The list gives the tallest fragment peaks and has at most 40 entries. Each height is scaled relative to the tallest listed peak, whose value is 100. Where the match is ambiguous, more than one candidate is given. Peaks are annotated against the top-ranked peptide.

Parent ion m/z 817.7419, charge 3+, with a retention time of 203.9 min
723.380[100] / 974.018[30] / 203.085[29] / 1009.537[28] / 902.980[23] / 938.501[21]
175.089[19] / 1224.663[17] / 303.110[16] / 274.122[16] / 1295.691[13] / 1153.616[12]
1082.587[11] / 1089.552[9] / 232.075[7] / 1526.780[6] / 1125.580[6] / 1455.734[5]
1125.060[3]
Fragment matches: 723.38 [y7] | 902.98 [y17++] | 938.50 [y18++ +A] | 974.02 [y19++ +A] | 1009.54 [y20++ +A] | 1089.55 [y21++ +C[Carbamidomethyl]] | 1125.06 [y22++ +A] | 203.09 [b2 +MA] | 274.12 [b3 +A] | 175.09 [a2] | 232.08 [internal AC[Carbamidomethyl]] | 303.11 [internal AAC[Carbamidomethyl]]
Candidate peptides:
#1 MAAC[Carbamidomethyl]AAAGIDADRIILDPGFGFAK (90%)
PTMs: carbamidomethylation on C4 | Precursor error: -1.9 ppm | Cleavages seen: 7 of 23 | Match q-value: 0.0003 | Source protein: Dihydropteroate synthase (folP, Q88DV2) | Residues: 176-199 | Taxon: Pseudomonas putida | Neutral mass: 2450.204 Da

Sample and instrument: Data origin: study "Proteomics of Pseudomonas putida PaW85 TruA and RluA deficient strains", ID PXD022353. In terms of species, the sample is from Pseudomonas putida KT2440. Proteolysis was carried out with trypsin. The experiment used LTQ Orbitrap XL as its mass spectrometer.